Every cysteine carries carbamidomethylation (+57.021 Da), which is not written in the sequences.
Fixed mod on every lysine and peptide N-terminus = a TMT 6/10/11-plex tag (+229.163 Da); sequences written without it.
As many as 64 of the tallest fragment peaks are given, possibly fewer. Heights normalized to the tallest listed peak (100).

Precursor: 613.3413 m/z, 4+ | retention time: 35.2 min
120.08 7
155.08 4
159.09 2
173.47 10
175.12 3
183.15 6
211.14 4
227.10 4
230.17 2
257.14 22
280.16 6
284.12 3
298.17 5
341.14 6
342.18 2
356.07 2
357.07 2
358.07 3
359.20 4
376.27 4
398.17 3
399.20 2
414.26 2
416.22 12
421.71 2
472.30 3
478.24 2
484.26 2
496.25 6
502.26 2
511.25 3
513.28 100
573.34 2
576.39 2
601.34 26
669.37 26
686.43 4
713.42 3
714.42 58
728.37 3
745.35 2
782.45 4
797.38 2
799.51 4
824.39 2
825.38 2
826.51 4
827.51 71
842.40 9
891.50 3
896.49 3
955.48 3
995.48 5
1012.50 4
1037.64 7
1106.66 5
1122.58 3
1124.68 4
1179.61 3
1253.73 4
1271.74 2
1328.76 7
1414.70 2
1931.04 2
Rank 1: LEELLPLSFGPENLGVPGPSR [very high, 99%]
Mods: only the fixed ones
Elemental formula: C109[13C]4H181N26[15N]O33
Precursor error: -2.4 ppm
Explained intensity: 85%
Backbone bonds with an ion: 15 of 20
Species: Chaetomium thermophilum
Measured neutral mass: 2449.336 Da
Residues whose order the peaks leave open: L1-E2, P6-L7, P11-E12, G15-V16, P19-S20
Fragment annotation:
120.08 7 immonium F
155.08 4 int. GP
159.09 2 unassigned
173.47 10 unassigned
175.12 3 y1
183.15 6 int. LP-28
211.14 4 int. LP
227.10 4 int. PE
230.17 2 cleaved tag
257.14 22 y5(2+)
280.16 6 int. PLS-18
284.12 3 int. GPE
298.17 5 int. PLS
341.14 6 int. PEN
342.18 2 y3-17
356.07 2 unassigned
357.07 2 unassigned
358.07 3 unassigned
359.20 4 y3
376.27 4 unassigned
398.17 3 int. GPEN
399.20 2 y4-17
414.26 2 unassigned
416.22 12 y4
421.71 2 unassigned
472.30 3 b2
478.24 2 unassigned
484.26 2 unassigned
496.25 6 y5-17
502.26 2 int. PLSFG
511.25 3 int. PENLG
513.28 100 y5
573.34 2 a3
576.39 2 unassigned
601.34 26 b3
669.37 26 y7
686.43 4 a4
713.42 3 unassigned
714.42 58 b4
728.37 3 unassigned
745.35 2 unassigned
782.45 4 y8
797.38 2 unassigned
799.51 4 a5
824.39 2 unassigned
825.38 2 unassigned
826.51 4 unassigned
827.51 71 b5
842.40 9 unassigned
891.50 3 unassigned
896.49 3 y9
955.48 3 unassigned
995.48 5 unassigned
1012.50 4 unassigned
1037.64 7 b7
1106.66 5 b8-18
1122.58 3 y11
1124.68 4 b8
1179.61 3 y12
1253.73 4 b9-18
1271.74 2 b9
1328.76 7 b10
1414.70 2 unassigned
1931.04 2 unassigned

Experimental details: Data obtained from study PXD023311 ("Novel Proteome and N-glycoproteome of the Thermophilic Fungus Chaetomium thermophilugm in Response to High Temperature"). Sample species: Thermochaetoides thermophila. Digestion was done with trypsin. Tandem mass spectra were obtained on Q Exactive Plus by means of HCD fragmentation.